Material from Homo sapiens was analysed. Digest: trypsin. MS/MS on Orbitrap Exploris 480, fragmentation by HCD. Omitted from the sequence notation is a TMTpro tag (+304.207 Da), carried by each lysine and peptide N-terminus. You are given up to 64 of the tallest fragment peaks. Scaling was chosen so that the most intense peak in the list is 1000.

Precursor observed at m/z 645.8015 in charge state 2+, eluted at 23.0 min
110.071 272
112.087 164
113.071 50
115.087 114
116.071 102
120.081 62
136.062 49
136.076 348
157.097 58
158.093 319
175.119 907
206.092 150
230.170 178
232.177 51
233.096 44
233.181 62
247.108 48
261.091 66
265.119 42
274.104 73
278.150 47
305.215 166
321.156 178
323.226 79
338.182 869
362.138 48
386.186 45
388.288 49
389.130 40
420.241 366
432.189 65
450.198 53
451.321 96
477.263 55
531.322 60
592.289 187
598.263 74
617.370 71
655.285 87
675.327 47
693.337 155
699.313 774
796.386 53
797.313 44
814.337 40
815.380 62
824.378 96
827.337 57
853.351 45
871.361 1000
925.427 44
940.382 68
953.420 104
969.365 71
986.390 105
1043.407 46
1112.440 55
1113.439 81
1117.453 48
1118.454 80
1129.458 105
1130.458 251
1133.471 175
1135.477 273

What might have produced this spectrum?
N[Deamidated]GDTMEYR [99%]

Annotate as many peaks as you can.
[(871.361, "y7"), (175.119, "y1"), (338.182, "y2"), (699.313, "y5"), (420.241, "b1"), (136.076, "immonium Y"), (158.093, "y1-NH3"), (592.289, "b3"), (321.156, "y2-NH3"), (305.215, "tag ion"), (112.087, "immonium R-NH3"), (693.337, "b4"), (953.420, "b6"), (824.378, "b5"), (598.263, "y4"), (274.104, "int(GDT)"), (261.091, "int(ME)"), (477.263, "b2"), (796.386, "a5"), (450.198, "y3-NH3"), (362.138, "int(TME)"), (675.327, "b4-H2O"), (853.351, "y7-H2O"), (233.096, "int(TM)"), (925.427, "a6"), (797.313, "y6-NH3"), (814.337, "y6")]

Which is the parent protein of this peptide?
Talin-1 (TLN1, Q9Y490), residues 75 to 82.

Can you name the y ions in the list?
y1, y2, y4, y5, y6 and y7.

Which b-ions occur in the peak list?
b1, b2, b3, b4, b5 and b6.